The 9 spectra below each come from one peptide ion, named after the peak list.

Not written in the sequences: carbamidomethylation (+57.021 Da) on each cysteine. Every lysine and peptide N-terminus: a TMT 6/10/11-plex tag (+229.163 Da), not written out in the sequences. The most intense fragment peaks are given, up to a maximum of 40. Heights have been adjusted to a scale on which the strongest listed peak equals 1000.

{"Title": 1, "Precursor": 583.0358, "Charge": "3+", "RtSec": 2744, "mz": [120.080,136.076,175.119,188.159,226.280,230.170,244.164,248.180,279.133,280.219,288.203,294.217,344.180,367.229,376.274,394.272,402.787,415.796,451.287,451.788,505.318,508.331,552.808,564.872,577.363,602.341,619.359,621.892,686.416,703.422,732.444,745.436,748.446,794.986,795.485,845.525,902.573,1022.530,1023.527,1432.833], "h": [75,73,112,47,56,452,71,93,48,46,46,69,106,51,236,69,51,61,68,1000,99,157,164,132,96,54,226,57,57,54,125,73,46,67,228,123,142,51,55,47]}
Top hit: KLSDILNEK
Chance of being right: 99%
Bond coverage: 7 of 8 | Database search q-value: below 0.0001 | Organism: Homo sapiens | Precursor neutral mass: 1746.086 Da
Peaks accounted for: b4²⁺ = 451.788, tag ion = 230.170, y1 = 376.274, y3 = 619.359, b5²⁺ = 508.331, b4 = 902.573, b6²⁺ = 564.872, y4 = 732.444, y5 = 845.525, y2 = 505.318, parent-NH3³⁺ = 577.363, b1²⁺ = 294.217, b3²⁺ = 394.272, b7²⁺ = 621.892, b8²⁺ = 686.416

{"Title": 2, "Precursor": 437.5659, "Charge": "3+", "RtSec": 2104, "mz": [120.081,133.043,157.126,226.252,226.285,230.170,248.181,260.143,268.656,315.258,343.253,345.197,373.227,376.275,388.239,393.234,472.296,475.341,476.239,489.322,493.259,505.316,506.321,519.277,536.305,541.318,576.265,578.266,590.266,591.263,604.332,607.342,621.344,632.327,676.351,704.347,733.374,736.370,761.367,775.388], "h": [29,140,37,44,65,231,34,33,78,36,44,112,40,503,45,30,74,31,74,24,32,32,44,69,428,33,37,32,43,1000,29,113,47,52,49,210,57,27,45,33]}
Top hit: DMDLACK
Chance of being right: 99%
Bond coverage: 6 of 6 | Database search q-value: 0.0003 | Organism: Homo sapiens | Precursor neutral mass: 1309.676 Da
Peaks accounted for: b3 = 591.263, y1 = 376.275, y2 = 536.305, tag ion = 230.170, b4 = 704.347, imm. C(cam) = 133.043, y3 = 607.342, b1 = 345.197, y2²⁺ = 268.656, b2 = 476.239, y2-NH3 = 519.277, a4 = 676.351, y2-NH3²⁺ = 260.143, b5 = 775.388

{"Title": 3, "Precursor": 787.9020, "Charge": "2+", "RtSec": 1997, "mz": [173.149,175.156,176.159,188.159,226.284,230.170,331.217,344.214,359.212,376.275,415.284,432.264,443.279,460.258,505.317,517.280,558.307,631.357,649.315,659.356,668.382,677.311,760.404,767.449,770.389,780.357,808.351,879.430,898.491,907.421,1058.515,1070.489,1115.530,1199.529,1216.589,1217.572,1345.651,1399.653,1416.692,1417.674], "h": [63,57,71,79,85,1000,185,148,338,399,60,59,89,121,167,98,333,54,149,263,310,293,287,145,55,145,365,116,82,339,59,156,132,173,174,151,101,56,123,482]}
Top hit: ETGCMVYEK
Chance of being right: 99%
Bond coverage: 8 of 8 | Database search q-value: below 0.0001 | Organism: Homo sapiens | Precursor neutral mass: 1573.789 Da
Peaks accounted for: tag ion = 230.170, y1 = 376.275, b5 = 808.351, b6 = 907.421, b1 = 359.212, y3 = 668.382, b4 = 677.311, a1 = 331.217, y8 = 1216.589, b8 = 1199.529, y2 = 505.317, b7 = 1070.489, a4 = 649.315, y4 = 767.449, a5 = 780.357, y7 = 1115.530, b2 = 460.258, a6 = 879.430, b3 = 517.280, y5 = 898.491, a2 = 432.264, y6 = 1058.515

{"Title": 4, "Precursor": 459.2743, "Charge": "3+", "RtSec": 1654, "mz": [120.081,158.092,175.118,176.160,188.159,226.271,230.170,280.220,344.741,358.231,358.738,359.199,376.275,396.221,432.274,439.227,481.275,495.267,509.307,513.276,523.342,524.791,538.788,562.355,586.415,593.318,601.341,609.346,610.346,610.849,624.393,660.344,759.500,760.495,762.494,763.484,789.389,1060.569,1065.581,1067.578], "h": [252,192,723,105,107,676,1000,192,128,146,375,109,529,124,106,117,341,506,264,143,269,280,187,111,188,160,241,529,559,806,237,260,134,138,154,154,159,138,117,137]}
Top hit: KEFGPPSR
Chance of being right: 98%
Bond coverage: 5 of 7 | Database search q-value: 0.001 | Organism: Homo sapiens | Precursor neutral mass: 1374.801 Da
Peaks accounted for: tag ion = 230.170, y1 = 175.118, y5-H2O = 495.267, b2²⁺ = 358.738, b5²⁺ = 509.307, y6 = 660.344, imm. F = 120.081, b7²⁺ = 601.341, y1-NH3 = 158.092, y7 = 789.389, y5 = 513.276, y4-NH3 = 439.227, y3 = 359.199, b3²⁺ = 432.274

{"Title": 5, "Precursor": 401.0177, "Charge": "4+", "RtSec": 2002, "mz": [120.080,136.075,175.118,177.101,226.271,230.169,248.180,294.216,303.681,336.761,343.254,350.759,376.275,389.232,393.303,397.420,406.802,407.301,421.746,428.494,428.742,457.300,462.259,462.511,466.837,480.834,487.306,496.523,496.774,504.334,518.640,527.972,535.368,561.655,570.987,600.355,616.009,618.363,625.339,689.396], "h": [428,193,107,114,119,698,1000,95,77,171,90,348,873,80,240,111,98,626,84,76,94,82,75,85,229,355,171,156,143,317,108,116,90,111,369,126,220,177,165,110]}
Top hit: KLLFHQK
Chance of being right: 99%
Bond coverage: 6 of 6 | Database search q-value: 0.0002 | Organism: Homo sapiens | Precursor neutral mass: 1600.042 Da
Peaks accounted for: y1 = 376.275, tag ion = 230.169, b3²⁺ = 407.301, imm. F = 120.080, b4²⁺ = 480.834, b2²⁺ = 350.759, y2 = 504.334, y2-NH3 = 487.306, b1²⁺ = 294.216

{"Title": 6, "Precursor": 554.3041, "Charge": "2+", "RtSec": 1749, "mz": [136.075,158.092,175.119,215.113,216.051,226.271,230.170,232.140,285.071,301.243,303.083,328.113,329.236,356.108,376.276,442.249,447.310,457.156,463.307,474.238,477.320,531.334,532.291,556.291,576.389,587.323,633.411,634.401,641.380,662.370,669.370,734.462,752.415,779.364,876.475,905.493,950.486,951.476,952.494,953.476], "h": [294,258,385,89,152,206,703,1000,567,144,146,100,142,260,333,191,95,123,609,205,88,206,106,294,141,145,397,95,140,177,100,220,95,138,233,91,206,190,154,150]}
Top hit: VTTMVDGR
Chance of being right: 99%
Bond coverage: 5 of 7 | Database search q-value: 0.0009 | Organism: Homo sapiens | Precursor neutral mass: 1106.594 Da
Peaks accounted for: y2 = 232.140, tag ion = 230.170, y1 = 175.119, y1-NH3 = 158.092, b6 = 876.475, b3 = 531.334, b4 = 662.370, a1 = 301.243, b1 = 329.236, y7 = 779.364, y2-NH3 = 215.113

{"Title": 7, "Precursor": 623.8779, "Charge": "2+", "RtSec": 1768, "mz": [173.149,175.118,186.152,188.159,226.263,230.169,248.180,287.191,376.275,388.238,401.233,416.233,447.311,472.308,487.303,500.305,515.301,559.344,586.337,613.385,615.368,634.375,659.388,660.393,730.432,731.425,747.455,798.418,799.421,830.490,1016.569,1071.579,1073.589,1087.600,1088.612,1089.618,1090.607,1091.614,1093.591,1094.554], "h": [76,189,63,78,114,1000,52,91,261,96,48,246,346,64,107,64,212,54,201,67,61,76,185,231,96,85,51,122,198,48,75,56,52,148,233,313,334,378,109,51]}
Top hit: GNVLGNSK
Chance of being right: 90%
Bond coverage: 5 of 7 | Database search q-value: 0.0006 | Organism: Homo sapiens | Precursor neutral mass: 1245.741 Da
Peaks accounted for: tag ion = 230.169, y1 = 376.275, y5-NH3 = 730.432, b1 = 287.191, y4 = 634.375, b4 = 613.385, a3 = 472.308, b3 = 500.305, parent-NH3²⁺ = 615.368, y3-H2O = 559.344, y5 = 747.455, b2 = 401.233

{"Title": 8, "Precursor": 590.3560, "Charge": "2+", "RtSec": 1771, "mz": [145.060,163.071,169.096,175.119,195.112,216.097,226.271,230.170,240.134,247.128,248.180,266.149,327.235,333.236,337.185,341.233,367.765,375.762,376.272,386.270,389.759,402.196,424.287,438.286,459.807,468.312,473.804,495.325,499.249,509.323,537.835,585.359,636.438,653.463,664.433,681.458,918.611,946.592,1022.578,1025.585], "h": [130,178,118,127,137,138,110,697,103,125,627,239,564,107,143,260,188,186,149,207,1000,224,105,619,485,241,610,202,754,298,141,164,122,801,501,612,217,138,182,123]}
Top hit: RVPVPPAAGS
Chance of being right: 99%
Bond coverage: 7 of 9 | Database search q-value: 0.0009 | Organism: Homo sapiens | Precursor neutral mass: 1178.697 Da
Peaks accounted for: b5²⁺ = 389.759, a4 = 653.463, y6 = 499.249, tag ion = 230.170, b6²⁺ = 438.286, b4 = 681.458, b7²⁺ = 473.804, b4-NH3 = 664.433, b8²⁺ = 509.323, b2-NH3 = 468.312, PPA internal = 266.149, y5 = 402.196, a7 = 918.611, b1 = 386.270, y2 = 163.071, PPAA internal = 337.185, b9²⁺ = 537.835, y3-H2O = 216.097, b7 = 946.592, PP internal = 195.112, y2-H2O = 145.060, PA internal = 169.096, PAA internal = 240.134

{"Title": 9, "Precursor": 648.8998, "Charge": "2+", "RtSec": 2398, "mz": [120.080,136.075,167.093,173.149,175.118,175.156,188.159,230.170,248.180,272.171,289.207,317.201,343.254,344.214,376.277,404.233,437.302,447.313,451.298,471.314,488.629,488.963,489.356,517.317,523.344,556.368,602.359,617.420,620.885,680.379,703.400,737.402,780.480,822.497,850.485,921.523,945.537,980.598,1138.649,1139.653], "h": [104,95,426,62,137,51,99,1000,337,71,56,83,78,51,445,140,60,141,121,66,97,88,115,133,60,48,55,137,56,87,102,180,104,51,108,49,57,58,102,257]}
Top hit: SSLYGIAK
Chance of being right: 99%
Bond coverage: 7 of 7 | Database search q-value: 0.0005 | Organism: Homo sapiens | Precursor neutral mass: 1295.785 Da
Peaks accounted for: tag ion = 230.170, y1 = 376.277, b5 = 737.402, y2 = 447.313, b2 = 404.233, y4 = 617.420, b3 = 517.317, b6 = 850.485, y5 = 780.480, imm. Y = 136.075, b4 = 680.379, b1 = 317.201, y7 = 980.598, a1 = 289.207, b7 = 921.523

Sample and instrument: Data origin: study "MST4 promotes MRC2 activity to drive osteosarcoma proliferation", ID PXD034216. The sample analysed here came from Homo sapiens. Conditions of this sample: strain: SaOS-2; material: osteosarcoma cells; tmt mix: MST4 overexpression and empty vector control, three replicates each. Proteolytic enzyme: trypsin. Mass spectrometer Orbitrap Fusion, fragmentation HCD.